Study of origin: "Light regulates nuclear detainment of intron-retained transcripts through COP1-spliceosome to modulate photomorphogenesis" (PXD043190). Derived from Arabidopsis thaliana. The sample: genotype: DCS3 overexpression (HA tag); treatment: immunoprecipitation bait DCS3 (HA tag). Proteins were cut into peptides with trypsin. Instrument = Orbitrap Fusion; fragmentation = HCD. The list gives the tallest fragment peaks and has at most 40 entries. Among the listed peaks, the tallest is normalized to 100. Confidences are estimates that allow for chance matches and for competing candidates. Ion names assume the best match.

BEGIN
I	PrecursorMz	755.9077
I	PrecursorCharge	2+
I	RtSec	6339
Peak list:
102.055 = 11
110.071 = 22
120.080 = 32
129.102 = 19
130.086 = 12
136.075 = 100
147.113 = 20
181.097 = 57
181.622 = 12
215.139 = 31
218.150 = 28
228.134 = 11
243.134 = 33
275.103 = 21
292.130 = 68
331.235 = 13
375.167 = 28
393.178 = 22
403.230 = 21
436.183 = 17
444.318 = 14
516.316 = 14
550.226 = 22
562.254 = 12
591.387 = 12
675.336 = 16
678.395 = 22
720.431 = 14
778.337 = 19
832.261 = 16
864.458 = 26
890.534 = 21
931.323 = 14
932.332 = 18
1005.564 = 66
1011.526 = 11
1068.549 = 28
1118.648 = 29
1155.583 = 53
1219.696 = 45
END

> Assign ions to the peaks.
  147.113 y1 +K
  218.150 y2 +A
  331.235 y3 +L
  444.318 y4 +L
  591.387 y5 +F
  720.431 y6 +E
  890.534 y8 +GI
  1005.564 y9 +N[+0.9840]
  1118.648 y10 +L
  1219.696 y11 +T
  292.130 b2 +YQ
  393.178 b3 +T
  129.102 y1-H2O
  130.086 y1-NH3
  275.103 b2-NH3
  375.167 b3-H2O
  215.139 int. TL
  243.134 int. IE
  102.055 Imm-E
  120.080 Imm-F
  136.075 Imm-Y

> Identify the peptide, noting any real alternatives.
1. YQTLN[+0.9840]GIEFLLAK, 0.99

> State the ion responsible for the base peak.
m/z 136.075 represents Imm-Y, namely the immonium ion of tyrosine.